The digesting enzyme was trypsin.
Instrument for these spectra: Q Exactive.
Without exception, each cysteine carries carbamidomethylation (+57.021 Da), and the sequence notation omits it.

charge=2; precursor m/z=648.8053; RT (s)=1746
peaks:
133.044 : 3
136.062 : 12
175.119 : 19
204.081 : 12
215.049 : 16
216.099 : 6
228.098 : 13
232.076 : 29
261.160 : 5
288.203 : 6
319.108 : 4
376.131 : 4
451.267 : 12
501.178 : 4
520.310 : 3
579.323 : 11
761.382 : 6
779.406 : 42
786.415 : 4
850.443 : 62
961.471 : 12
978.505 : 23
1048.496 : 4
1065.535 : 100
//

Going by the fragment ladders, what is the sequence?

Precursor (2+) at m/z 648.8053: neutral mass 1295.596 Da.

We read the y series from the C-terminus, starting from water plus a proton (19.018):
y1 175.119: +156.101 = R
y2 288.203: +113.084 = L/I
y3 451.267: +163.064 = Y
y4 579.323: +128.056 = Q
y6 779.406: +200.083 = a gap that may be A + E (this step gives no order)
y7 850.443: +71.037 = A
y8 978.505: +128.062 = Q
y9 1065.535: +87.030 = S
From the final y ion to the whole peptide (MH+): 231.07 = a gap that may be A + C(+57.02) (this step gives no order)

Stepping through the b ions from the N-terminus, beginning from a proton (1.007):
b2 232.076: +231.069 = a gap that may be A + C(+57.02) (this step gives no order)
b3 319.108: +87.032 = S

That gives (231.069 Da)SQA(200.083 Da)QYLR; these steps do not settle the rest. L stands for leucine or isoleucine, which have the same mass.

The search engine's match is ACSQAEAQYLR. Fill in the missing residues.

AC(+57.02) accounts for the 231.069 gap (calc. 231.068).
EA accounts for the 200.083 gap (calc. 200.080).
The peptide's calculated mass is 1295.593 Da.

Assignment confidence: 99%
Identified fragments: 133.044 (immonium C(cam)); 175.119 (y1); 204.081 (a2); 216.099 (internal SQ); 232.076 (b2); 288.203 (y2); 319.108 (b3); 376.131 (internal CSQ); 451.267 (y3); 501.178 (b5-NH3); 579.323 (y4); 779.406 (y6); 850.443 (y7); 961.471 (y8-NH3); 978.505 (y8); 1065.535 (y9)